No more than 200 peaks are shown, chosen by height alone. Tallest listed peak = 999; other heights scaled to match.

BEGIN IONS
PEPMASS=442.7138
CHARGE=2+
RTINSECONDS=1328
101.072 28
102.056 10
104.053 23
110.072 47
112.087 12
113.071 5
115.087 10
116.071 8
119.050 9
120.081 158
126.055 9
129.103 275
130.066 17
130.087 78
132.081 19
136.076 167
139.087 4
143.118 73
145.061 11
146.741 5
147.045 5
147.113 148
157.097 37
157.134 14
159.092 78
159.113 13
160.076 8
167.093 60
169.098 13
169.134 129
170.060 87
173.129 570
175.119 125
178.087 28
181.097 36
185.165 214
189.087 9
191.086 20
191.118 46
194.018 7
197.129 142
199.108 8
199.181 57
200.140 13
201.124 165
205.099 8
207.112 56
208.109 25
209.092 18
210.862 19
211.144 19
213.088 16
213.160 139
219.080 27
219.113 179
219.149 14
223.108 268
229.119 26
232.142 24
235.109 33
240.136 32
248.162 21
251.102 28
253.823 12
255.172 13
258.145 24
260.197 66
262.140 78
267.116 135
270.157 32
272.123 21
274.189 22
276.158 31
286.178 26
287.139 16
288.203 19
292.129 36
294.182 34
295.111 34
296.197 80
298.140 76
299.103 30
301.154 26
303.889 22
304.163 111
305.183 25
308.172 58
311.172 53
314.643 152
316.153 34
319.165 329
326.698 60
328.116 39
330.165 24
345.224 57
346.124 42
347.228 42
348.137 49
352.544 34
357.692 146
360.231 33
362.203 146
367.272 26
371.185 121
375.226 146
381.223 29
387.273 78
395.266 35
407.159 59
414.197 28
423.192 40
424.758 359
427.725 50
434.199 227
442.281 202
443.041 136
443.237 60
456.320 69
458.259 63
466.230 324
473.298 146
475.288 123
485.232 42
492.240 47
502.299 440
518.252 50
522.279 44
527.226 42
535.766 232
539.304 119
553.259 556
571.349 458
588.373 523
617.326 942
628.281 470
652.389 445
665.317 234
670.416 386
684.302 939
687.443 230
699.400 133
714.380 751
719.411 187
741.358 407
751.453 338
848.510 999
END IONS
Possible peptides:
- SLMSFGDK: almost certain
PTMs: none
Intensity explained: 23%
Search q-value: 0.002
Protein: acetate--CoA ligase (PPAR00522_LOCUS4459, A0A7S0UP38)
Location: 9-16
Observed mass: 883.413 Da
Order not shown by the fragments: S1-L2
Annotated peaks:
imm(M): 104.05
imm(F): 120.08
y1-H2O: 129.10
y1-NH3: 130.09
y1: 147.11
a2: 173.13
b2: 201.12
y2: 262.14
int(SFG): 292.13
y3-H2O: 301.15
y3: 319.17
int(SFGD): 407.16
parent-NH3++: 434.20
y4: 466.23
y5: 553.26
y6: 684.30

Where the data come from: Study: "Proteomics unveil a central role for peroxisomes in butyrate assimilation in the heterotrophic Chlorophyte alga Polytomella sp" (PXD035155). The analysed material came from Polytomella sp. SAG 198.80. Sample details: strain: SAG 198.80; material: cells; medium: HAP medium with acetate (1 gC/L); time: exponential growth phase. Digestion of the proteins employed trypsin. What were the spectra measured on? Q Exactive HF.